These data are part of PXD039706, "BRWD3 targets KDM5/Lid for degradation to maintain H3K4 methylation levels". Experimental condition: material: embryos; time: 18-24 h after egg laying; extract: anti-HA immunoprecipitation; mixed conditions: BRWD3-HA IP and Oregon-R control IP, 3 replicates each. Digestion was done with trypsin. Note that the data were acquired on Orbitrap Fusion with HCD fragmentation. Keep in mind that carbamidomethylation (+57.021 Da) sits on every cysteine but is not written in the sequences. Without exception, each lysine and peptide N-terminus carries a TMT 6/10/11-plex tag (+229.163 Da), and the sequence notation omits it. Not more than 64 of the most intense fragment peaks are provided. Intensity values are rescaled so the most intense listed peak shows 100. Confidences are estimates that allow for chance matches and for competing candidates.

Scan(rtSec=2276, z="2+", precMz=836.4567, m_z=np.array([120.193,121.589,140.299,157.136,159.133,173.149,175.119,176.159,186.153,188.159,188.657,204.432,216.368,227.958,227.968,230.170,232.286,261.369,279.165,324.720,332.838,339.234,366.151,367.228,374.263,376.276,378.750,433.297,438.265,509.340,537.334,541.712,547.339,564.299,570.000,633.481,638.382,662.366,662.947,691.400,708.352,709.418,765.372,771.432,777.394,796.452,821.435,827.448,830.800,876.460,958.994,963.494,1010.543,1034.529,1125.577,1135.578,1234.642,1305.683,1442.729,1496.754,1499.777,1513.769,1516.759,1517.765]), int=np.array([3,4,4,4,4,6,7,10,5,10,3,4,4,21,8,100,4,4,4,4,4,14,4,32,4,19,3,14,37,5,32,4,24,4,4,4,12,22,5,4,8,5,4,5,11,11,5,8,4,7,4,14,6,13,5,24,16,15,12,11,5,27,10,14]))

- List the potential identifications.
  HAVTASVDDNGK [99%]

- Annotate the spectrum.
  230.170 = tag ion | 339.234 = a1 | 367.228 = b1 | 376.276 = y1 | 433.297 = y2 | 438.265 = b2 | 509.340 = a3 | 537.334 = b3 | 547.339 = y3 | 638.382 = b4 | 662.366 = y4 | 709.418 = b5 | 777.394 = y5 | 796.452 = b6 | 827.448 = precursor-H2O 2+ | 876.460 = y6 | 963.494 = y7 | 1010.543 = b8 | 1034.529 = y8 | 1125.577 = b9 | 1135.578 = y9 | 1234.642 = y10 | 1305.683 = y11

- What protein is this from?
  Fondue, isoform B (fon, Q9VIX7), residues 558 to 569.

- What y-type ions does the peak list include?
  y1, y2, y3, y4, y5, y6, y7, y8, y9, y10 and y11.

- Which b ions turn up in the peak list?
  b1, b2, b3, b4, b5, b6, b8 and b9.

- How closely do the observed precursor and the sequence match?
  Theoretical m/z 836.4569; mass error -0.3 ppm.